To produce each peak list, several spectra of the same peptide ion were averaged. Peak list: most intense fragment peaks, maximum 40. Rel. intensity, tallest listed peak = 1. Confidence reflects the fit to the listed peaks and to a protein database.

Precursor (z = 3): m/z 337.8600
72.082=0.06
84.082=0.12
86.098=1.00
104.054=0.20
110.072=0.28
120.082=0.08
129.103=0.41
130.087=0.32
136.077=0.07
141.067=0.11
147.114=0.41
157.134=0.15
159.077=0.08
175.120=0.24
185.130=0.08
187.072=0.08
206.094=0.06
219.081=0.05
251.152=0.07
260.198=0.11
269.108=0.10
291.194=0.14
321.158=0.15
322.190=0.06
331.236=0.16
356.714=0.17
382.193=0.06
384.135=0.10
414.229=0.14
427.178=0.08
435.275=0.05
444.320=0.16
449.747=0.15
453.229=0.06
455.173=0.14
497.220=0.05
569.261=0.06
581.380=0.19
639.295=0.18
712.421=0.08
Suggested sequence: IADMHIALK - near certain, 99%
Modified residues: none
Calculated monoisotopic mass: 1010.5583 Da
Bond coverage: 8 of 8
Matched peaks:
| m/z | ion |
|---|---|
| 84.08 | immonium K-NH3 |
| 86.10 | immonium L/I |
| 104.05 | immonium M |
| 110.07 | immonium H |
| 129.10 | y1-H2O |
| 130.09 | y1-NH3 |
| 147.11 | y1 |
| 157.13 | a2 |
| 159.08 | int AD-CO |
| 185.13 | b2 |
| 187.07 | int AD |
| 251.15 | int HI |
| 260.20 | y2 |
| 269.11 | int MH |
| 291.19 | y5^2 |
| 322.19 | int HIA |
| 331.24 | y3 |
| 356.71 | y6^2 |
| 382.19 | int MHI |
| 384.14 | int DMH |
| 414.23 | y7^2 |
| 435.28 | int HIAL |
| 444.32 | y4 |
| 449.75 | y8^2 |
| 453.23 | int MHIA |
| 455.17 | int ADMH |
| 497.22 | int DMHI |
| 581.38 | y5 |
| 712.42 | y6 |

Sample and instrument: Derived from Escherichia coli. Fragmentation type: HCD.